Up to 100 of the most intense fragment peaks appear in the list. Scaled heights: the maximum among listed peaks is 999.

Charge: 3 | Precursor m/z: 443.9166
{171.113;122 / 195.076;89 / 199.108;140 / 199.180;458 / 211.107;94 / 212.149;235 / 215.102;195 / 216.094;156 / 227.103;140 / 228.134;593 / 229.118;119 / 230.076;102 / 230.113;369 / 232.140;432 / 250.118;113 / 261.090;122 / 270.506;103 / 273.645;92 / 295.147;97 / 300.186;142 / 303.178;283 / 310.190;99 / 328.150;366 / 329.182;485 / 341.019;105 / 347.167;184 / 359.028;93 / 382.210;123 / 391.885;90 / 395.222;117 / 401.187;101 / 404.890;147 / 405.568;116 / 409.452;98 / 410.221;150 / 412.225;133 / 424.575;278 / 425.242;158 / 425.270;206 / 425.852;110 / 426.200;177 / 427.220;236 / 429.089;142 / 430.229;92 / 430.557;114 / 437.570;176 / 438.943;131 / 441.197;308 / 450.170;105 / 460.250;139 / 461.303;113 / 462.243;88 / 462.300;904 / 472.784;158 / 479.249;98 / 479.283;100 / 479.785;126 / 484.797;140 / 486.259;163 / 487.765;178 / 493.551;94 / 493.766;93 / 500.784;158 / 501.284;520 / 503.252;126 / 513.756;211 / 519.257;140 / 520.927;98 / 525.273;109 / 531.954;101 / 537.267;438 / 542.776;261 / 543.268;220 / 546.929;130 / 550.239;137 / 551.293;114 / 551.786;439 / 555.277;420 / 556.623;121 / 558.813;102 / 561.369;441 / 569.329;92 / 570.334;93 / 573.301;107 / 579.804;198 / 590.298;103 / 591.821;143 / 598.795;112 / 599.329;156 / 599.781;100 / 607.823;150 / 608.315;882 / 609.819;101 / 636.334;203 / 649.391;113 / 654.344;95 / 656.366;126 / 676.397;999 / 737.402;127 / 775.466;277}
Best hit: ETR[Label:13C(6)15N(4)]AVSDVHAVK[Label:13C(6)15N(2)]
How sure: likely
Annotation: 199.11 -> b3²⁺, 382.21 -> y7²⁺, 462.30 -> y4, 503.25 -> b9²⁺, 561.37 -> y5, 579.80 -> b11-NH3²⁺, 636.33 -> b6-H2O, 654.34 -> b6, 676.40 -> y6

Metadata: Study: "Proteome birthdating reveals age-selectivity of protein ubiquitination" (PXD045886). The biological material was derived from Homo sapiens. The study develops proteome birthdating, which barcodes proteins by their time of synthesis with NeuCode isotopic lysine labels, to measure turnover and the age distribution of ubiquitinated proteins in human cells. These two runs are vehicle (DMSO) treated replicates. Proteins were subjected to digestion with trypsin. The mass spectrometer used was Orbitrap Fusion Lumos, with HCD as the fragmentation method.